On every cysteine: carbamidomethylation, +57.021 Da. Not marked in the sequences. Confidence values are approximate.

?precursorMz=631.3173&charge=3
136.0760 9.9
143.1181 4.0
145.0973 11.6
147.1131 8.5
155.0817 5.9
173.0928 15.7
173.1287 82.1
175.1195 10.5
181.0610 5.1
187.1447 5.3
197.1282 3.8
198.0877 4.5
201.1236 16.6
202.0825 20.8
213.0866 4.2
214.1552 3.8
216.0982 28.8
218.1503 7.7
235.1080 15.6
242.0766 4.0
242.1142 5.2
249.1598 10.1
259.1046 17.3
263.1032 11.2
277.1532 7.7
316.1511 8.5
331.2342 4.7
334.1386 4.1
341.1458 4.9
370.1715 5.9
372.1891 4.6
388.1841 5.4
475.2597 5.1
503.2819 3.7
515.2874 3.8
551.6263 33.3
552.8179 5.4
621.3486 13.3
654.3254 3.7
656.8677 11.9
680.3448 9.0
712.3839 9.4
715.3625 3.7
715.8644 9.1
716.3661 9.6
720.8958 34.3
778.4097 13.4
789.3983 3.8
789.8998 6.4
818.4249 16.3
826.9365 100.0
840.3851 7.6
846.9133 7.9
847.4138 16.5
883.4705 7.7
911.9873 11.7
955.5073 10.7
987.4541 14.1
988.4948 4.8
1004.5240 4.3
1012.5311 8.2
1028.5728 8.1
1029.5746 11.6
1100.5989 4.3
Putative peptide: TVDFAGSDAPLKDDELAK - 0.90
PTMs: none | Explained intensity: 25% | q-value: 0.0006 | Neutral mass: 1890.930 Da | Residues whose order the peaks leave open: T1-V2, A5-A9, P10-L11, K12-E15
Peak assignments:
147.1131	y1
218.1503	y2
331.2342	y3
818.4249	y7
1028.5728	y9
715.3625	y14^2+
201.1236	b2
316.1511	b3
173.1287	a2
198.0877	internal-AGS-H2O
216.0982	internal-AGS
334.1386	internal-DFA

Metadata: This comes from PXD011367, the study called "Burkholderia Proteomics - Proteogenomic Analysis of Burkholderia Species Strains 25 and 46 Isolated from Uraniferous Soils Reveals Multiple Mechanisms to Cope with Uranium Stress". organism=Burkholderia sp. H5.7(2011). The protease here was trypsin. Instrument for these spectra: Q Exactive.